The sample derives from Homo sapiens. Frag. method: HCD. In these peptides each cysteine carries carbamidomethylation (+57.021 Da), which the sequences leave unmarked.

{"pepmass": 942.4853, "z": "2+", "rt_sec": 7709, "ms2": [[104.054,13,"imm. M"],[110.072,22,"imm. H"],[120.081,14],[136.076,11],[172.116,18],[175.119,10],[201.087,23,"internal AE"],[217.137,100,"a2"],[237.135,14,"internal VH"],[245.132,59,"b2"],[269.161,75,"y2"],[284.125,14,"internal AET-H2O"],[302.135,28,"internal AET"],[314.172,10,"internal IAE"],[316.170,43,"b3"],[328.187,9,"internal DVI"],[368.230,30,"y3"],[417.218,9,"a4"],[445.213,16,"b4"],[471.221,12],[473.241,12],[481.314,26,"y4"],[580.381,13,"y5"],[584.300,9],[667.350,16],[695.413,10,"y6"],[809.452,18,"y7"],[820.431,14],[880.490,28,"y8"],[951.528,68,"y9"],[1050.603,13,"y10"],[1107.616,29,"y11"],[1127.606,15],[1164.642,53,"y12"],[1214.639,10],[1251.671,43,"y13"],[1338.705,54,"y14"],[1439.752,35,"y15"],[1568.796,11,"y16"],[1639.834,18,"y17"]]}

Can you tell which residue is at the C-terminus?
L/I, leucine or isoleucine.

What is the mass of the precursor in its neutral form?
With 1.00728 as the proton mass, (m/z − 1.00728) × 2 = 1882.956 Da.

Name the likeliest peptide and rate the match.
MIAETSSGGVAANDVIVHI
Estimated confidence: secure, 99%

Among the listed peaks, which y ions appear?
y2, y3, y4, y5, y6, y7, y8, y9, y10, y11, y12, y13, y14, y15, y16 and y17.

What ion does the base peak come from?
m/z 217.137, ion a2, the first 2 residues (MI), charge 1+, minus CO.